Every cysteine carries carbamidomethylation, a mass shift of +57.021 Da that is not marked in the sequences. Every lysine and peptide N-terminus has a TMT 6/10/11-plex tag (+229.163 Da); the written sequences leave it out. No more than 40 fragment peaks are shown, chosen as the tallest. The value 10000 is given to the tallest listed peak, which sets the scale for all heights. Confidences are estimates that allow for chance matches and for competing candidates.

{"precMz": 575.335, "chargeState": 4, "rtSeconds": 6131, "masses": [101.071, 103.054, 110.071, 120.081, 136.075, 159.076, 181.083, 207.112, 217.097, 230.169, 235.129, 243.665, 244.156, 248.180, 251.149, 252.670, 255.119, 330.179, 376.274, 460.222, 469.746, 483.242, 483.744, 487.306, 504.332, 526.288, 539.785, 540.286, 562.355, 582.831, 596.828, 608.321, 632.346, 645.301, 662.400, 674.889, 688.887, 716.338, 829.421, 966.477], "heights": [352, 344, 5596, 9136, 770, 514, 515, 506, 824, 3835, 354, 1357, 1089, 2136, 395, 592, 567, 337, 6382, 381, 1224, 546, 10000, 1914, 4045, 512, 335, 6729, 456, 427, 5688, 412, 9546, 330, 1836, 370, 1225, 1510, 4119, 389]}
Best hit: DDANALHLLALLFSAQK [high, 99%]
Elemental formula: C99[13C]8H174N24[15N]2O29 | Theoretical neutral mass: 2297.3149 Da | Matched intensity: 86% | Bond coverage: 12 of 16 | Precursor neutral mass: 2297.311 Da
Peak identities:
y1: 376.274
y2: 504.332
y2²⁺: 252.670
y4: 662.400
b2: 460.222
b4: 645.301
b5: 716.338
b6: 829.421
b7: 966.477
b7²⁺: 483.744
b8²⁺: 540.286
b9²⁺: 596.828
b10²⁺: 632.346
b11²⁺: 688.887
y2-NH3: 487.306
y2-NH3²⁺: 244.156
int(SA): 159.076
int(LH): 251.149
imm Q: 101.071
imm H: 110.071
imm F: 120.081
tag ion: 230.169

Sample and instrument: This sample is of Mus musculus origin. Experimental condition: material: CD4+ T cell blasts; extract: streptavidin affinity purification; mixed: p110δ-AviTag vs control pull-down, unstimulated vs TCR-stimulated. Protein digestion was performed with trypsin. The mass spectrometer used was Q Exactive Plus, with HCD as the fragmentation method.